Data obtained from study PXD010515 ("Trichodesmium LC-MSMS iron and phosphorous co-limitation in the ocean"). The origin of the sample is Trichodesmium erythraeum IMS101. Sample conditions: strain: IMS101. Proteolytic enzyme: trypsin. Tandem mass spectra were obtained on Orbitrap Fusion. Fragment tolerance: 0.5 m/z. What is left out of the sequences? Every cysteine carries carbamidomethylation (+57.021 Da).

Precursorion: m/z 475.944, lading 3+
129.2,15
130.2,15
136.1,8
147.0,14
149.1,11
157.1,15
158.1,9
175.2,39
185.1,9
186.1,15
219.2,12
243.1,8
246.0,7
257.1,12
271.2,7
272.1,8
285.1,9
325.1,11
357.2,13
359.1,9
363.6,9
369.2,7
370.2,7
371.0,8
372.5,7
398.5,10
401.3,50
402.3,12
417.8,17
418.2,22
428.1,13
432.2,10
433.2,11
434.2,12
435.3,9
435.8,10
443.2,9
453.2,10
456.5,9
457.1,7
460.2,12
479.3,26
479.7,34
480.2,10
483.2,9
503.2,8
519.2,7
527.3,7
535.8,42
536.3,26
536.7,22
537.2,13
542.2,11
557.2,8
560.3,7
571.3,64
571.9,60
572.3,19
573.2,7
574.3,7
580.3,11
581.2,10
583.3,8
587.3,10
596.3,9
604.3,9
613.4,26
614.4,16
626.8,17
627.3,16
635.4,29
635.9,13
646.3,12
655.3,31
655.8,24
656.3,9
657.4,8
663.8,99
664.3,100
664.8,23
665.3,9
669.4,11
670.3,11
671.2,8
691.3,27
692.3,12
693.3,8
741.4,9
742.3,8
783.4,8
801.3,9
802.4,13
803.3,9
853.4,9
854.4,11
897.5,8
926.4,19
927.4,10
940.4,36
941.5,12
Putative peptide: VGQALSTRPDLIR
Conf.: 99%
Share of listed intensity explained: 28% | Protein match: ABC-1 (Tery_2512, Q111V6) | Protein's organism: Trichodesmium erythraeum | Neutral mass: 1424.810 Da | Residues whose order the peaks leave open: T7-R8, P9-D10
Marked peaks:
175.2 → y1 +R
401.3 → y3 +LI
613.4 → y5 +PD
435.8 → y7(2+) +TR
479.7 → y8(2+) +S
535.8 → y9(2+) +L
571.3 → y10(2+) +A
635.4 → y11(2+) +Q
664.3 → y12(2+) +G
285.1 → b3 +VGQ
271.2 → y2-NH3
129.2 → a2
157.1 → b2 or y1-H2O
402.3 → y3+i